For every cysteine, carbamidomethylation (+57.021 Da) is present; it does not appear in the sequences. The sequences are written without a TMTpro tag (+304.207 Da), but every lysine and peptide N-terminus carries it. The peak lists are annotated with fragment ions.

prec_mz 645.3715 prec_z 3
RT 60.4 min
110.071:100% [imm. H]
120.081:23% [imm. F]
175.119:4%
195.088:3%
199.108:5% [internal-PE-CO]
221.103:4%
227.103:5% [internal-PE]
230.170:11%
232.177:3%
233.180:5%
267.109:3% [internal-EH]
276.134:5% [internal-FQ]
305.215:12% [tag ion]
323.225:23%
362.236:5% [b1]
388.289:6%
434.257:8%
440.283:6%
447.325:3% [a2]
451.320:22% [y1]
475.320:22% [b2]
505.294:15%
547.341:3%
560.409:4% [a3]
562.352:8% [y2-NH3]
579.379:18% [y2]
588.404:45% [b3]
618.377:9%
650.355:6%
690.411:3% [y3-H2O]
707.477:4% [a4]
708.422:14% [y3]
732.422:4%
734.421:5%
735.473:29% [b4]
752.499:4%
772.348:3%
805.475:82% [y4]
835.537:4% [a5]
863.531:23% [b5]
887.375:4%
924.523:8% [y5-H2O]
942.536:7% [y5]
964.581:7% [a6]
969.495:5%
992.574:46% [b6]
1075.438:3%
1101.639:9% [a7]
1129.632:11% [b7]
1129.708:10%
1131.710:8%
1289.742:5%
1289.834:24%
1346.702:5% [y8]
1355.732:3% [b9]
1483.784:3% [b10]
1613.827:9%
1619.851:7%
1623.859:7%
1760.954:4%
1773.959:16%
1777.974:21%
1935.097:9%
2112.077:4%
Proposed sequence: GLIFQEHPEQK, probability 99%
Elemental formula: C76[13C]14H142N18[15N]4O24
Error: +0.4 ppm
Intensity explained: 68%
Bonds covered: 10 of 10
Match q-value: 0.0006
Protein: Erythrocyte membrane protein band 4.1-like 2 (Epb41l2, A0A0G2K162)
Organism: Rattus norvegicus

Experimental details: The sample originates from Rattus norvegicus. Sample details: material: hippocampus; time: young adult (8 weeks old at start); tmt mix: ethanol gavage and water gavage rats; fraction: 6. Cleavage enzyme: trypsin. The data come from Q Exactive HF.